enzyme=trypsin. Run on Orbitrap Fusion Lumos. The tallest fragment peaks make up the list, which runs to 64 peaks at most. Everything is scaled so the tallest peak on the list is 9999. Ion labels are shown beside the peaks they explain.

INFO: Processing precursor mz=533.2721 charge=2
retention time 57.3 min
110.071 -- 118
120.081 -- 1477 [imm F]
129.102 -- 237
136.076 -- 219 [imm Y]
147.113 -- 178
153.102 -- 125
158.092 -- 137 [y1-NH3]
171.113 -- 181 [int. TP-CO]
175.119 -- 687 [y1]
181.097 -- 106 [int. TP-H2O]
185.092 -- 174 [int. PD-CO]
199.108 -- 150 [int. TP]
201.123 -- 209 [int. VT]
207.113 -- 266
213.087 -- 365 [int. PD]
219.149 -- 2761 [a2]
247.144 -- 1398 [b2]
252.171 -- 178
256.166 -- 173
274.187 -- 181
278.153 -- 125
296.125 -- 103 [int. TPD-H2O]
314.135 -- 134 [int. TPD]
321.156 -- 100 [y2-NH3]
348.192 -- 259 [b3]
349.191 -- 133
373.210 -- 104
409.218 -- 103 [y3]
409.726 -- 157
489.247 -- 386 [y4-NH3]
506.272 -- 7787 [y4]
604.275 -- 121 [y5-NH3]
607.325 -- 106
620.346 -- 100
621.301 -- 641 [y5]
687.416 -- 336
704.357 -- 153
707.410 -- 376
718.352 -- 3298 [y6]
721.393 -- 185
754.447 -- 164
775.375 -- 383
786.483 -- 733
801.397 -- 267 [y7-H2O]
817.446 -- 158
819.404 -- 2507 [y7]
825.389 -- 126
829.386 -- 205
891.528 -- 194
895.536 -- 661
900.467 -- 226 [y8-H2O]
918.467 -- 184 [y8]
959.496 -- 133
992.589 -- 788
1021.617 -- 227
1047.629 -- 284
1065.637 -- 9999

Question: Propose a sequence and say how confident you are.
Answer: FVTPDPAYR - 99%